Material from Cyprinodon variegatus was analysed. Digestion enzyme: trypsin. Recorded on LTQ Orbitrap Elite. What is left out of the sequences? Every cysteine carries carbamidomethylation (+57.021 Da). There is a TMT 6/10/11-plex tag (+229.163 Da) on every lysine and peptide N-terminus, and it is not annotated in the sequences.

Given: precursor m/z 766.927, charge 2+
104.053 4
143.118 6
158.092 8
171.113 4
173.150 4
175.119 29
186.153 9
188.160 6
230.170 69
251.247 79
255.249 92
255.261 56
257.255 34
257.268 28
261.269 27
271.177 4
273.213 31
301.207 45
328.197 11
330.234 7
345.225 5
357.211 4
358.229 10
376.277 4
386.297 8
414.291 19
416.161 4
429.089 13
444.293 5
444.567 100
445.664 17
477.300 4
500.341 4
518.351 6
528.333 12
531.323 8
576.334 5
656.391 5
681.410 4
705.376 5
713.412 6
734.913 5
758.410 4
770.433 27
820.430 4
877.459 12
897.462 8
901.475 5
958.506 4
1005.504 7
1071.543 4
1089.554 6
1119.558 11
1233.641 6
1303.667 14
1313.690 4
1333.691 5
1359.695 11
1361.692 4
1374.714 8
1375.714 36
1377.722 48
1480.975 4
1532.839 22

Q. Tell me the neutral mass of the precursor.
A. By the relation M = (m/z − 1.00728) × 2, M is 1531.839 Da.

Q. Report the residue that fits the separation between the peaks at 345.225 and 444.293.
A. A difference of 99.068 is observed; it matches valine (V), residue mass 99.068.

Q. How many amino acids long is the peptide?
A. A total of 13 residues.

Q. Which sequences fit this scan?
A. AINQGGMTSVGIR - 99%

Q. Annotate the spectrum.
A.
- imm. M, 104.053
- y1-NH3, 158.092
- y1, 175.119
- tag ion, 230.170
- y2-NH3, 271.177
- a1, 273.213
- b1, 301.207
- y3-NH3, 328.197
- y3, 345.225
- int(SVGI), 357.211
- a2, 386.297
- b2, 414.291
- y4, 444.293
- a3, 500.341
- b3, 528.333
- y5, 531.323
- b4, 656.391
- b5, 713.412
- parent-NH3^2+, 758.410
- b6, 770.433
- y8, 820.430
- y9, 877.459
- b7, 901.475
- y10, 1005.504
- b9-H2O, 1071.543
- b9, 1089.554
- y11, 1119.558
- parent, 1532.839

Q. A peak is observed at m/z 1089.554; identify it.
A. The peak at m/z 1089.554 belongs to b9, i.e. the first 9 residues (AINQGGMTS), charge 1+.

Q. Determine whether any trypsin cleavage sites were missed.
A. The peptide contains none.

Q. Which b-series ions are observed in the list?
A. b1, b2, b3, b4, b5, b6, b7 and b9.